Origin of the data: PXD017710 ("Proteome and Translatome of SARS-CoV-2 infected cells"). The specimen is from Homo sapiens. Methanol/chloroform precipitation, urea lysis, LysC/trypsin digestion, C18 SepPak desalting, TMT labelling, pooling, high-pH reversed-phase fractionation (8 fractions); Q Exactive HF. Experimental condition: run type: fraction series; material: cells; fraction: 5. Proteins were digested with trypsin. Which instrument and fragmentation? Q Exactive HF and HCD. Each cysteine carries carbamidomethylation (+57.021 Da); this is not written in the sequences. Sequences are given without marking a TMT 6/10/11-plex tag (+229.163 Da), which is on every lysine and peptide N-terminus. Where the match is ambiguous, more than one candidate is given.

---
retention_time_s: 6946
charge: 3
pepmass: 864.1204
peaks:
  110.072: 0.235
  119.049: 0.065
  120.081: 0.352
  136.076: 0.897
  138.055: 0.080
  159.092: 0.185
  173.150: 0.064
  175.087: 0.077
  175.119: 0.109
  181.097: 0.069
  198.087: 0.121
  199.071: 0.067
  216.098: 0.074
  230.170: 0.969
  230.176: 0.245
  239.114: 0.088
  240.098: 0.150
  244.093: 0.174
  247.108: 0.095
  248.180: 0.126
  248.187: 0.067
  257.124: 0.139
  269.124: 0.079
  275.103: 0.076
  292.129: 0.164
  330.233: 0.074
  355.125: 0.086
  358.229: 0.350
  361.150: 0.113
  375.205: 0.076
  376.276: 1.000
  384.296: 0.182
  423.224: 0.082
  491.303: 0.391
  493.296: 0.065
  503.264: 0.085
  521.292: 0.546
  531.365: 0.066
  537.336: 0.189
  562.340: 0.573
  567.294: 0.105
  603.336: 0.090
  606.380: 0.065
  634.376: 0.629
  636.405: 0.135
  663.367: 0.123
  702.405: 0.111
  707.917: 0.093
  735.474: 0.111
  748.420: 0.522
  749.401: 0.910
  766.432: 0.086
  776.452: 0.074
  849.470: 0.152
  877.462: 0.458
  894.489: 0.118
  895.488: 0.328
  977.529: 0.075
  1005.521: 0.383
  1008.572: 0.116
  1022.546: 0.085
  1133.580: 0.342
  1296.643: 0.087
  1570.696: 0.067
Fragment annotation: [(376.276, "y(1) +K"), (491.303, "y(2) +D"), (562.340, "y(3) +A"), (748.420, "y(4) +W"), (895.488, "y(5) +F"), (1008.572, "y(6) +L"), (358.229, "b(1) +Q"), (521.292, "b(2) +Y"), (634.376, "b(3) +L"), (749.401, "b(4) +D"), (877.462, "b(5) +Q"), (1005.521, "b(6) +Q"), (1133.580, "b(7) +Q"), (1296.643, "b(8) +Y"), (330.233, "a(1)"), (493.296, "a(2)"), (606.380, "a(3)"), (849.470, "a(5)"), (977.529, "a(6)"), (198.087, "QS-H2O internal"), (216.098, "QS internal"), (244.093, "DQ internal"), (257.124, "QQ internal"), (292.129, "QY internal"), (120.081, "immonium F"), (136.076, "immonium Y"), (159.092, "immonium W"), (230.170, "cleaved tag")]
Call: QYLDQQQYQSALFWADK
Confidence: 99%
Mods: only the fixed ones; Elemental formula: C114[13C]8H178N26[15N]2O34; Calculated monoisotopic mass: 2589.3269 Da; Error: +4.8 ppm; Intensity explained: 73%; Protein: Cell division cycle protein 16 homolog (CDC16, Q13042); Location: 12-28; Organism: Homo sapiens